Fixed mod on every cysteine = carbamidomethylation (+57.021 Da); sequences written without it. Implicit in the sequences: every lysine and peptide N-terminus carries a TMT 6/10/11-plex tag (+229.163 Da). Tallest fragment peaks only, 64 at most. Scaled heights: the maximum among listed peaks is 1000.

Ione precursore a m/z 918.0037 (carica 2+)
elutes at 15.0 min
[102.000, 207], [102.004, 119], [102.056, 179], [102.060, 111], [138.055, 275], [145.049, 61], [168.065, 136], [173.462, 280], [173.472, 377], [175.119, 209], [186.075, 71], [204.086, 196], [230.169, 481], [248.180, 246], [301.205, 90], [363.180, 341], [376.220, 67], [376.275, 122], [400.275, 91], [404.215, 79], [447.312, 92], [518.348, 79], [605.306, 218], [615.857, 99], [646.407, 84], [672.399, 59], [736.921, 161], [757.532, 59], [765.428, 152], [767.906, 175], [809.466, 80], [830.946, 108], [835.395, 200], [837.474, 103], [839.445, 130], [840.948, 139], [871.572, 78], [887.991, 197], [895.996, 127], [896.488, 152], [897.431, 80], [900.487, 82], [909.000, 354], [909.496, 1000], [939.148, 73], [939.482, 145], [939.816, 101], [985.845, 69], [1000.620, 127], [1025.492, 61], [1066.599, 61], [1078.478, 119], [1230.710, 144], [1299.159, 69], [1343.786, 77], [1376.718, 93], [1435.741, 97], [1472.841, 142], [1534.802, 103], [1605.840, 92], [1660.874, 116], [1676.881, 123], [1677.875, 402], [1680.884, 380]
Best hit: AVKNETELEGMR
Chance of being right: 99%
Competing matches: n/a
Modified residues: only the fixed ones | Chemical formula: C72[13C]8H137N19[15N]2O25S | Theoretical neutral mass: 1834.0024 Da | Error: -5.2 ppm | Intensity explained: 48% | From protein: Probable Xaa-Pro aminopeptidase P (CTHT_0022480, G0S4E0) | Species: Chaetomium thermophilum | Neutral mass: 1833.993 Da | Stretches of unproven order: T6-E7
Assigned peaks: y1+ 175.119 | y3+ 363.180 | y5+ 605.306 | y7+ 835.395 | y9+ 1078.478 | y10+ 1435.741 | y11+ 1534.802 | y11++ 767.906 | b1+ 301.205 | b2+ 400.275 | b3+ 757.532 | b4+ 871.572 | b5+ 1000.620 | b7+ 1230.710 | b7++ 615.857 | b8+ 1343.786 | b8++ 672.399 | b9+ 1472.841 | b9++ 736.921 | b10++ 765.428 | b11+ 1660.874 | b11++ 830.946 | prec-H2O++ 909.000 | prec-NH3++ 909.496 | imm. E 102.056 | cleaved tag 230.169

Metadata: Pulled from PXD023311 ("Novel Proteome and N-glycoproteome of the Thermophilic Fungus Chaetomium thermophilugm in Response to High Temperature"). The origin of the sample is Thermochaetoides thermophila. The sample: strain: CGMCC 3.17990; material: mycelium; medium: CCM medium; time: 3 days growth; temperature: 30, 50 and 55 °C mixed in one TMT set; fraction: 12. Digestion was done with trypsin. Instrument: Q Exactive Plus (fragmentation by HCD).